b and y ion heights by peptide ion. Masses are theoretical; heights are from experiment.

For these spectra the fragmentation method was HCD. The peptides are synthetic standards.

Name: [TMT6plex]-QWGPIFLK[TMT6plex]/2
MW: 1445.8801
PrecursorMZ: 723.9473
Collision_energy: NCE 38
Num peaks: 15
358.229 999 b1
376.276 500 y1
423.786 10 y5 2+
489.360 220 y2
544.308 280 b2
601.330 320 b3
636.428 330 y3
698.382 40 b4
749.512 40 y4
811.466 130 b5
846.565 230 y5
903.586 330 y6
958.535 110 b6
1071.619 60 b7
1089.666 230 y7

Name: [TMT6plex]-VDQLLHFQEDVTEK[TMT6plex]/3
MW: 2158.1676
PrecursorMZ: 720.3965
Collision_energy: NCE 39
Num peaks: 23
329.239 70 b1
376.276 360 y1
444.266 290 b2
468.279 579 b6 2+
505.318 220 y2
541.813 120 b7 2+
572.324 490 b3
605.843 130 b8 2+
606.366 529 y3
670.364 70 b9 2+
681.349 60 y9 2+
685.408 799 b4
705.434 260 y4
727.878 180 b10 2+
777.412 20 b11 2+
798.492 999 b5
820.461 200 y5
935.551 90 b6
949.504 200 y6
1077.562 140 y7
1082.620 20 b7
1224.631 120 y8
1361.690 20 y9

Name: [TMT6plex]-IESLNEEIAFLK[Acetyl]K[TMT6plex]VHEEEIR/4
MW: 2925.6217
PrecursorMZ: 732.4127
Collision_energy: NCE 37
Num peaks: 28
175.119 170 y1
288.203 360 y2
343.254 130 b1
406.698 100 y6 2+
417.246 30 y3
472.297 220 b2
517.973 70 y10 3+
546.288 100 y4
559.329 539 b3
566.996 120 y11 3+
590.675 140 y12 3+
628.370 70 y13 3+
634.862 190 y8 2+
672.413 519 b4
675.331 160 y5
719.914 410 y9 2+
776.456 430 y10 2+
786.456 509 b5
812.390 240 y6
849.991 669 y11 2+
885.509 999 y12 2+
911.458 110 y7
915.498 400 b6
942.051 340 y13 2+
1006.573 170 y14 2+
1044.541 649 b7
1071.094 70 y15 2+
1228.662 40 b9

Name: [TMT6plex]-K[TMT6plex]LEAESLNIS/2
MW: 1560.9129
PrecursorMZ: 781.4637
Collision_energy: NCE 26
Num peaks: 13
219.134 20 y2
333.177 10 y3
515.321 70 b5 2+
558.837 130 b6 2+
587.428 10 b1
615.379 230 b7 2+
672.400 999 b8 2+
728.942 440 b9 2+
829.555 10 b3
1029.635 10 b5
1116.667 10 b6
1229.751 20 b7
1343.793 10 b8

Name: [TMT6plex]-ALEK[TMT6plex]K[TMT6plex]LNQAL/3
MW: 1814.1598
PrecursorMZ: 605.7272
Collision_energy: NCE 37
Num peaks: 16
132.102 541 y1
203.139 416 y2
301.207 999 b1
331.198 83 y3
414.291 416 b2
445.241 42 y4
450.800 250 b4 2+
543.334 625 b3
629.429 250 b5 2+
636.924 500 y7 2+
685.971 125 b6 2+
701.445 208 y8 2+
742.992 416 b7 2+
757.987 416 y9 2+
807.021 167 b8 2+
915.582 125 y6

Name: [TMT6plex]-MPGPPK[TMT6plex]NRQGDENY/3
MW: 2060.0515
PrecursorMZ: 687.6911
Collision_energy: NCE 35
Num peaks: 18
182.081 110 y1
296.124 40 y2
361.211 999 b1
458.263 20 b2
515.285 300 b3
533.828 120 b6 2+
590.849 90 b7 2+
612.338 40 b4
668.900 30 b8 2+
725.368 20 y10 2+
773.894 150 y11 2+
802.405 90 y12 2+
818.953 40 b11 2+
850.931 709 y13 2+
881.375 20 y7
883.475 20 b12 2+
940.496 10 b13 2+
995.418 20 y8

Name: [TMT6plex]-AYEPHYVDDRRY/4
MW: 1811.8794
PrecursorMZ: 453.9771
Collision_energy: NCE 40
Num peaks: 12
247.645 370 y3 2+
301.207 719 b1
305.159 819 y4 2+
338.182 120 y2
412.206 330 y6 2+
414.216 160 b5 2+
464.271 879 b2
493.738 270 y7 2+
562.268 190 y8 2+
593.313 999 b3
610.794 70 y9 2+
690.366 270 b4

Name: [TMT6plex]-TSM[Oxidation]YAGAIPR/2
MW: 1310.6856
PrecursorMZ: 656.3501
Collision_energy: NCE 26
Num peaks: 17
175.119 390 y1
272.172 597 y2
331.218 451 b1
385.256 110 y3
418.250 171 b2
513.314 110 y5
565.285 134 b3
584.352 158 y6
728.349 110 b4
747.415 158 y7
799.386 73 b5
856.407 122 b6
894.450 61 y8
927.444 524 b7
981.482 366 y9
1040.528 999 b8
1137.581 97 b9

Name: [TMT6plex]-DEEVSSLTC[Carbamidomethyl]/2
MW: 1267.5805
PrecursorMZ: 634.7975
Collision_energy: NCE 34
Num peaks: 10
179.048 999 y1
280.096 619 y2
345.197 400 b1
474.240 120 b2
603.282 529 b3
702.351 250 b4
789.383 280 b5
876.415 390 b6
989.499 100 b7
1090.547 50 b8

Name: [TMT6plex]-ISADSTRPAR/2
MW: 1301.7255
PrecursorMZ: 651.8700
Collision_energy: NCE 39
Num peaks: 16
175.119 260 y1
343.209 390 y3
343.254 460 b1
344.198 120 y6 2+
430.286 180 b2
480.769 320 b7 2+
499.310 40 y4
501.323 100 b3
529.296 30 b8 2+
564.814 390 b9 2+
600.358 40 y5
616.350 999 b4
687.390 480 y6
703.382 100 b5
802.417 70 y7
873.454 30 y8